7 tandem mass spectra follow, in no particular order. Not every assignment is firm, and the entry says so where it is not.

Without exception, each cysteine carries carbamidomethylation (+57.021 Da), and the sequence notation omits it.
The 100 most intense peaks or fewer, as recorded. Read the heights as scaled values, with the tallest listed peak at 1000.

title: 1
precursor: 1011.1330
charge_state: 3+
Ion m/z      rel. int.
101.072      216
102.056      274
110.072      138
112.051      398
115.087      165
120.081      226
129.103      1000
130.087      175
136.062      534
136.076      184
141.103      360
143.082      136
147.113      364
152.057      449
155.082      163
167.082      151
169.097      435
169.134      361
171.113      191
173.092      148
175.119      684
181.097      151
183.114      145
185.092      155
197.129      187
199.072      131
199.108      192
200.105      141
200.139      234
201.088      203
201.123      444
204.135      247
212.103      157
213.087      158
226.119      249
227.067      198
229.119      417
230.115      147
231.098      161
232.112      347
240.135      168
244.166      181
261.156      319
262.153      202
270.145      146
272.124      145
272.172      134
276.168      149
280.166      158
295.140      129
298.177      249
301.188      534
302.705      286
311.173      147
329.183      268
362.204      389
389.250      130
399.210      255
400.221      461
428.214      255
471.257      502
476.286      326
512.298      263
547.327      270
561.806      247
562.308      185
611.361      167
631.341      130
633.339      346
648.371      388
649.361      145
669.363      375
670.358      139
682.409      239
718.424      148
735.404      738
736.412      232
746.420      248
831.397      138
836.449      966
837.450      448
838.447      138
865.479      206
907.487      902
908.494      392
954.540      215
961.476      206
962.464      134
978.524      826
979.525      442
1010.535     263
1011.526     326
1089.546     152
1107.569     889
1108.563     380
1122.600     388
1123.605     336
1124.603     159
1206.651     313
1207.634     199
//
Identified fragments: 175.119 y1+, 276.168 y2+, 389.250 y3+, 476.286 y4+, 547.327 y5+, 648.371 y6+, 735.404 y7+, 836.449 y8+, 907.487 y9+, 978.524 y10+, 1107.569 y11+, 1206.651 y12+, 200.139 b2+, 329.183 b3+, 400.221 b4+, 471.257 b5+, 669.363 b7+, 865.479 b9+, 631.341 y6-NH3+, 1089.546 y11-H2O+, 183.114 b2-NH3+, 311.173 b3-H2O+, 301.188 a3+, 240.135 AAP internal, 270.145 APT internal, 272.124 EAA internal, 280.166 TPV-H2O internal, 298.177 TPV internal, 102.056 imm. E, 736.412 y7+ 13C, 837.450 y8+ 13C, 838.447 y8+ 13C2, 908.494 y9+ 13C, 979.525 y10+ 13C, 1108.563 y11+ 13C
Rank 1: AKEAAPTPVT[+79.9663]SEDSETEVEAATSTASLTR at M+2
Estimated probability: 40%
Other contenders: AKEAAPTPVTS[+79.9663]EDSETEVEAATSTASLTR at M+2 (confidence 30%); AKEAAPTPVTSEDS[+79.9663]ETEVEAATSTASLTR at M+2 (confidence 15%); AKEAAPTPVTSEDSET[+79.9663]EVEAATSTASLTR at M+2 (confidence 5%)
From protein: ER membrane protein (pkr1, Q7SE67)
Location: 83-111

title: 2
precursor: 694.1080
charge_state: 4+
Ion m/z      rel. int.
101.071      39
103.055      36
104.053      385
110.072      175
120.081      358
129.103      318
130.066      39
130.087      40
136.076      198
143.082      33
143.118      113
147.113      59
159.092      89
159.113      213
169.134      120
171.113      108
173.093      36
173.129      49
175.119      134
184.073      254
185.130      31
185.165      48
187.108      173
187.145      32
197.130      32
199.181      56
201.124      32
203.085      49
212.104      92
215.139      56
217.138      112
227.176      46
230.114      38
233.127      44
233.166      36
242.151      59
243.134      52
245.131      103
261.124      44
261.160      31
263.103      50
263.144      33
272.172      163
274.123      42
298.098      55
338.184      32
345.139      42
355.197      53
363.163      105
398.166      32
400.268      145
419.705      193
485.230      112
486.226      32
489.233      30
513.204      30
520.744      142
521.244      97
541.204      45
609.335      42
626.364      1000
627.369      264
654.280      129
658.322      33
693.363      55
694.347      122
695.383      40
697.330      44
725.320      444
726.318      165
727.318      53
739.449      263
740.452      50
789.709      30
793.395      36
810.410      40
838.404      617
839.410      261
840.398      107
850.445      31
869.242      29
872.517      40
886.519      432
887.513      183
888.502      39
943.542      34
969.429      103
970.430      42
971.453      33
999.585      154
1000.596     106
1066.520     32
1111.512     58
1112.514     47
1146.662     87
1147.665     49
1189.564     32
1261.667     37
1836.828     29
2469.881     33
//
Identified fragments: 175.119 y1+, 272.172 y2+, 400.268 y3+, 626.364 y5+, 739.449 y6+, 886.519 y7+, 999.585 y8+, 1146.662 y9+, 298.098 b2+, 541.204 b4+, 654.280 b5+, 725.320 b6+, 363.163 b6++, 838.404 b7+, 419.705 b7++, 969.429 b8+, 485.230 b8++, 520.744 b9++, 1111.512 b10+, 609.335 y5-NH3+, 513.204 a4+, 810.410 a7+, 143.082 AA internal, 143.118 AV-CO internal, 171.113 AV internal, 173.093 AT internal, 185.130 LA internal, 203.085 MA internal, 212.104 ATG-H2O internal, 217.138 LM-CO internal, 230.114 ATG internal, 233.166 FL-CO internal, 242.151 AAV internal, 245.131 LM internal, 261.160 FL internal, 263.103 DF internal, 274.123 MAA internal, 345.139 TGAD internal, 355.197 PEK internal, 104.053 imm. M, 110.072 imm. H, 120.081 imm. F, 159.092 imm. W, 521.244 b9++ 13C, 627.369 y5+ 13C, 726.318 b6+ 13C, 727.318 b6+ 13C2, 740.452 y6+ 13C, 839.410 b7+ 13C, 970.430 b8+ 13C, 1000.596 y8+ 13C, 1112.514 b10+ 13C, 1147.665 y9+ 13C
Rank 1: HCGWLALMAAVATGADFLFIPEKPR at M+2
Estimated probability: 99%
Mods: only the fixed ones
Calculated mass: 2770.4087 Da
Intensity explained: 71%
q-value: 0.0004
From protein: ATP-dependent 6-phosphofructokinase (emp-3, Q7SI23)
Location: 259-283

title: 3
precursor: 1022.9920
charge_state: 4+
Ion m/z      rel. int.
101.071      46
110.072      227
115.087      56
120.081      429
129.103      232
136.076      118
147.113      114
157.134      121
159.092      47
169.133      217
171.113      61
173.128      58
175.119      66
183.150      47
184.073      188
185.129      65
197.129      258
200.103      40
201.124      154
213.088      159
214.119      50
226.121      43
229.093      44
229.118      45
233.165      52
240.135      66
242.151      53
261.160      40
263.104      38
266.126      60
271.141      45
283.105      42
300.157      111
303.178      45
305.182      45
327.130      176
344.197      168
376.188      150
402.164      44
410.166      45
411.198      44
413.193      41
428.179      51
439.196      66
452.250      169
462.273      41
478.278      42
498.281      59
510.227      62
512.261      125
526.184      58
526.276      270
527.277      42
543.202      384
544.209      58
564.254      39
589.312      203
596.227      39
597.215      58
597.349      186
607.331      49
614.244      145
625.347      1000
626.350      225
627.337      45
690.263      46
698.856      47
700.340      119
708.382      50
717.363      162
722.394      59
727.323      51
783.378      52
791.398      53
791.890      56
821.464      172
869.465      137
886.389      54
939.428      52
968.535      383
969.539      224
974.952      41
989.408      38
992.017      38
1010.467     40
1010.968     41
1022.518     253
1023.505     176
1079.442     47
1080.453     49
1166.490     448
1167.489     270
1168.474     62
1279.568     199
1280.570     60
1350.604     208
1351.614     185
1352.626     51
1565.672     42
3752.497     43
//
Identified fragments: 147.113 y1+, 305.182 y3+, 452.250 y4+, 589.312 y5+, 717.363 y6+, 1079.442 y9+, 1166.490 y10+, 1279.568 y11+, 1350.604 y12+, 939.428 y18++, 1010.467 y20++, 261.160 b2+, 526.276 b5+, 625.347 b6+, 722.394 b7+, 821.464 b8+, 968.535 b9+, 791.398 b15++, 129.103 y1-H2O+, 700.340 y6-NH3+, 607.331 b6-H2O+, 233.165 a2+, 498.281 a5+, 597.349 a6+, 157.134 AI-CO internal, 169.133 VP-CO internal, 171.113 AV internal, 173.128 IS-CO internal, 185.129 AI internal, 197.129 VP internal, 200.103 AQ internal, 201.124 IS internal, 213.088 PD internal, 214.119 AAA internal, 229.118 DL internal, 263.104 FD internal, 266.126 QH internal, 271.141 AAQ internal, 300.157 DAI internal, 327.130 PDN internal, 344.197 PVF internal, 376.188 IFD internal, 402.164 NTDA internal, 413.193 QHF internal, 428.179 PDNT internal, 543.202 PDNTD internal, 614.244 PDNTDA internal, 101.071 imm. Q, 110.072 imm. H, 120.081 imm. F, 527.277 b5+ 13C, 544.209 PDNTD internal 13C, 626.350 b6+ 13C, 969.539 b9+ 13C, 1010.968 y20++ 13C, 1080.453 y9+ 13C, 1167.489 y10+ 13C, 1280.570 y11+ 13C, 1351.614 y12+ 13C, 1352.626 y12+ 13C2
Rank 1: LFGHAVPVFPDNTDAIFDLAAAQN[+0.9840]GGVAISCSDQHFGTK
Estimated probability: 85%
Mods: deamidation on N24
Calculated mass: 4087.9374 Da
Precursor mass error: +0.4 ppm
Intensity explained: 77%
From protein: Allantoicase (alc-1, P18407)
Location: 188-226

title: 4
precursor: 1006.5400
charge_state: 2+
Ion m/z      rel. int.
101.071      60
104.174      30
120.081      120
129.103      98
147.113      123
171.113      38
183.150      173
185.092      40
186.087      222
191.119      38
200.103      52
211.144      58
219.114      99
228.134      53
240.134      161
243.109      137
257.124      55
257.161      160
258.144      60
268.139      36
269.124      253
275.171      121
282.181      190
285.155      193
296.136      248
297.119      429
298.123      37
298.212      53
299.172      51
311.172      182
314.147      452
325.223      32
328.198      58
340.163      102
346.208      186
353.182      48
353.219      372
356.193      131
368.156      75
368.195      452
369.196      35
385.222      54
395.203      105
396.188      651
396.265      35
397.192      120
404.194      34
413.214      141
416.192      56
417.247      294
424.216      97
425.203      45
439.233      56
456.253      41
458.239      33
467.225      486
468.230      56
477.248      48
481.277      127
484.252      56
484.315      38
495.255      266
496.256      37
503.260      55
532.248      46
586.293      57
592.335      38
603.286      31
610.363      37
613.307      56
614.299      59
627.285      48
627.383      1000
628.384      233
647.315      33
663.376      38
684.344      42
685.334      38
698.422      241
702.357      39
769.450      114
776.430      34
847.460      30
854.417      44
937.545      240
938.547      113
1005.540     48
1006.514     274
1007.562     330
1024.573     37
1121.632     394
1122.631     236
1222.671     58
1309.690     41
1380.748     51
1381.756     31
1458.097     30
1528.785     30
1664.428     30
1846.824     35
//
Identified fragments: 147.113 y1+, 275.171 y2+, 346.208 y3+, 417.247 y4+, 627.383 y6+, 698.422 y7+, 769.450 y8+, 937.545 y10+, 1024.573 y11+, 1121.632 y12+, 1222.671 y13+, 1380.748 y15+, 186.087 b2+, 243.109 b3+, 314.147 b4+, 413.214 b5+, 484.252 b6+, 702.357 b8+, 129.103 y1-H2O+, 257.161 y2-H2O+, 258.144 y2-NH3+, 328.198 y3-H2O+, 296.136 b4-H2O+, 297.119 b4-NH3+, 395.203 b5-H2O+, 396.188 b5-NH3+, 467.225 b6-NH3+, 613.307 b7-H2O+, 614.299 b7-NH3+, 684.344 b8-H2O+, 685.334 b8-NH3+, 101.071 a1+, 385.222 a5+, 456.253 a6+, 171.113 AV internal, 183.150 PI-CO internal, 185.092 PS internal, 191.119 AF-CO internal, 200.103 AQ internal, 211.144 PI internal, 219.114 AF internal, 228.134 GAV internal, 240.134 PAA internal, 282.181 API internal, 285.155 GGAV internal, 299.172 GAVA internal, 311.172 PAAA internal, 353.182 PSPA internal, 353.219 AAPI internal, 424.216 PSPAA internal, 481.277 PIAAQ internal, 495.255 PSPAAA internal, 120.081 imm. F, 298.123 b4-NH3+ 13C, 397.192 b5-NH3+ 13C, 468.230 b6-NH3+ 13C, 496.256 PSPAAA internal 13C, 628.384 y6+ 13C, 938.547 y10+ 13C, 1122.631 y12+ 13C, 1381.756 y15+ 13C
Rank 1: QGGAVAFASTPSPAAAPIAAQK at M+1
Estimated probability: 99%
Mods: none
Calculated mass: 2010.0534 Da
Intensity explained: 77%
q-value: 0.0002
From protein: Actin binding protein (NCU10073, Q7S016)
Location: 409-430

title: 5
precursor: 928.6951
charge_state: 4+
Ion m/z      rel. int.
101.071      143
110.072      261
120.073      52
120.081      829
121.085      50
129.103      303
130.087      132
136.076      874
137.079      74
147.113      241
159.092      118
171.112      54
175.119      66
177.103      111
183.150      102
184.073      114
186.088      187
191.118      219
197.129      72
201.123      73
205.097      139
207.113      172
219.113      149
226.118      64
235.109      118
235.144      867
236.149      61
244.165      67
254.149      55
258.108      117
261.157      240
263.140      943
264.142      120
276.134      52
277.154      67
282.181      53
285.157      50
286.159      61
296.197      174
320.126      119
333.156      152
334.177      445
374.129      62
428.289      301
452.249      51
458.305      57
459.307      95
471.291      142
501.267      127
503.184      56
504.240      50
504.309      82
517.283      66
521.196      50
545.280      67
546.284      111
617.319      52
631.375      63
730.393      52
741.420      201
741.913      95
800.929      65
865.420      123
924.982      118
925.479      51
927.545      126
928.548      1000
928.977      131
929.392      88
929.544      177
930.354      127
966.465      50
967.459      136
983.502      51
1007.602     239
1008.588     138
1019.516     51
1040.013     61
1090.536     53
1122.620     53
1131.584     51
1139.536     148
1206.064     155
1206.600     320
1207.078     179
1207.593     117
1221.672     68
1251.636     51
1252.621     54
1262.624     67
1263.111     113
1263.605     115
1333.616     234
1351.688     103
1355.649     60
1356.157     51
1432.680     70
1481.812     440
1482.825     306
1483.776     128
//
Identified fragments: 147.113 y1+, 261.157 y2+, 471.291 y4+, 1007.602 y9+, 504.309 y9++, 1122.620 y10+, 1221.672 y11+, 1481.812 y13+, 741.420 y13++, 924.982 y16++, 1040.013 y18++, 1206.600 y21++, 1263.111 y22++, 1355.649 y24++, 263.140 b2+, 334.177 b3+, 129.103 y1-H2O+, 130.087 y1-NH3+, 800.929 y14-H2O++, 235.144 a2+, 171.112 LG internal, 177.103 FG-CO internal, 186.088 GQ internal, 191.118 AF-CO internal, 197.129 PV internal, 205.097 FG internal, 207.113 YA-CO internal, 219.113 AF internal, 235.109 YA internal, 276.134 AFG internal, 320.126 FGD internal, 333.156 FGQ internal, 374.129 GDNS internal, 101.071 imm. Q, 110.072 imm. H, 120.081 imm. F, 136.076 imm. Y, 121.085 imm. F 13C, 137.079 imm. Y 13C, 236.149 a2+ 13C, 264.142 b2+ 13C, 925.479 y16++ 13C, 1263.605 y22++ 13C, 1356.157 y24++ 13C, 1482.825 y13+ 13C
Rank 1: VYAFGDNSFGQLGFEN[+0.9840]DTEHPYVDSPRPVPINK at M+1
Estimated probability: 50%
Other contenders: VYAFGDNSFGQLGFENDTEHPYVDSPRPVPINK at M+2 (confidence 30%); VYAFGDN[+0.9840]SFGQLGFENDTEHPYVDSPRPVPINK at M+1 (confidence 5%)
From protein: Mitochondrial protein Fmp25 (NCU02267, V5IMN7)
Location: 344-376

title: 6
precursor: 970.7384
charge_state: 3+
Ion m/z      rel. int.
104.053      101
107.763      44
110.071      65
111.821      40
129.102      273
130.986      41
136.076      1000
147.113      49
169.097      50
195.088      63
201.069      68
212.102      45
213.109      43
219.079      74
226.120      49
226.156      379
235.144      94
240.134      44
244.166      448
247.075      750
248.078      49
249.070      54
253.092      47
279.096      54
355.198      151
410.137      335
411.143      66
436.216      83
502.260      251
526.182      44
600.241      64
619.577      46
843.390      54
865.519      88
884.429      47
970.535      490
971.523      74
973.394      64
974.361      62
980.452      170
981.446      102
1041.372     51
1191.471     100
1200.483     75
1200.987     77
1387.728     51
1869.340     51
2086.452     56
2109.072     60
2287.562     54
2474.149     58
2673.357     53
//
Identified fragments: 147.113 y1+, 244.166 y2+, 502.260 y4+, 843.390 y7+, 980.452 y8+, 247.075 b2+, 410.137 b3+, 129.102 y1-H2O+, 226.156 y2-H2O+, 355.198 y3-H2O+, 1191.471 y21-NH3++, 219.079 a2+, 195.088 HG internal, 226.120 PQ internal, 253.092 DH internal, 279.096 DY internal, 104.053 imm. M, 110.071 imm. H, 136.076 imm. Y, 248.078 b2+ 13C, 411.143 b3+ 13C
Rank 1: MDYVGPQDDHAHDHGHDHHGFEEPK at M+3
Estimated probability: 80%
Other contenders: MDYVGPQ[+0.9840]DDHAHDHGHDHHGFEEPK at M+2 (confidence 10%)
From protein: Cytochrome c oxidase subunit 4, mitochondrial (cox-4, P06809)
Location: 151-175

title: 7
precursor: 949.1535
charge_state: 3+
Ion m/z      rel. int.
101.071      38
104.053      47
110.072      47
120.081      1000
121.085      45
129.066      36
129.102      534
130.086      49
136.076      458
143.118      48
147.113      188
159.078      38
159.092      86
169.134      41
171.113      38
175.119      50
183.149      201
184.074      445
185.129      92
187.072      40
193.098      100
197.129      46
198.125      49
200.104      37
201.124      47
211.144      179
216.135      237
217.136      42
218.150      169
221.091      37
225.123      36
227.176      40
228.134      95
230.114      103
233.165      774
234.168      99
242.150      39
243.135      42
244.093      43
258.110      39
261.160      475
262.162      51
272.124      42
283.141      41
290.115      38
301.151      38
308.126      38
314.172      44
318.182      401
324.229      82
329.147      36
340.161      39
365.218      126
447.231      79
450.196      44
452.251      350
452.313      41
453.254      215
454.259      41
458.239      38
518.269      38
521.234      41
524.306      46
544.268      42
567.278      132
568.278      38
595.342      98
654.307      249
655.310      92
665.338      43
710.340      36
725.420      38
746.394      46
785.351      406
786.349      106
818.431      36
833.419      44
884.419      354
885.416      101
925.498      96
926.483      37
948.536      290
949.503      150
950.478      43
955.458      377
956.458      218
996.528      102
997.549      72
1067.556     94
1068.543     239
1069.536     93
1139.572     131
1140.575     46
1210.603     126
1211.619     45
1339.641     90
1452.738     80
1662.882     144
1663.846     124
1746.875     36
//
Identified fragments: 147.113 y1+, 218.150 y2+, 365.218 y3+, 452.251 y4+, 567.278 y5+, 654.307 y6+, 785.351 y7+, 884.419 y8+, 955.458 y9+, 1068.543 y10+, 1139.572 y11+, 1210.603 y12+, 1339.641 y13+, 1452.738 y14+, 1662.882 y16+, 261.160 b2+, 318.182 b3+, 129.102 y1-H2O+, 130.086 y1-NH3+, 201.124 y2-NH3+, 233.165 a2+, 101.071 AG-CO internal, 129.066 AG internal, 143.118 LG-CO internal, 159.078 SA internal, 171.113 LG internal, 183.149 PL-CO internal, 185.129 AL internal, 187.072 GE internal, 193.098 GY-CO internal, 198.125 SK-H2O internal, 200.104 AAG internal, 211.144 PL internal, 216.135 SK internal, 221.091 GY internal, 225.123 LE-H2O internal, 227.176 LL internal, 230.114 SAA internal, 243.135 LE internal, 258.110 AGE internal, 272.124 EAA internal, 290.115 GYS-H2O internal, 301.151 SAAA internal, 308.126 GYS internal, 314.172 LEA internal, 324.229 PLL internal, 329.147 AAGE internal, 524.306 PLLEA internal, 595.342 PLLEAA internal, 104.053 imm. M, 120.081 imm. F, 136.076 imm. Y, 121.085 imm. F 13C, 217.136 SK internal 13C, 234.168 a2+ 13C, 262.162 b2+ 13C, 453.254 y4+ 13C, 454.259 y4+ 13C2, 568.278 y5+ 13C, 655.310 y6+ 13C, 786.349 y7+ 13C, 885.416 y8+ 13C, 956.458 y9+ 13C, 1140.575 y11+ 13C
Rank 1: FLGYSAAAGESKPLLEAALAVMSDSFAK at M+1
Estimated probability: 99%
Mods: none
Calculated mass: 2843.4415 Da
Intensity explained: 78%
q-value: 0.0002
From protein: Ribosome biogenesis protein Urb1 (NCU16779, V5IMD8)
Location: 806-833

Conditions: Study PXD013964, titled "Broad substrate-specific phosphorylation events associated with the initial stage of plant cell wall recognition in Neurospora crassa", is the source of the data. Organism: Neurospora crassa. Enzymatic digestion was performed using trypsin. Source instrument: Q Exactive.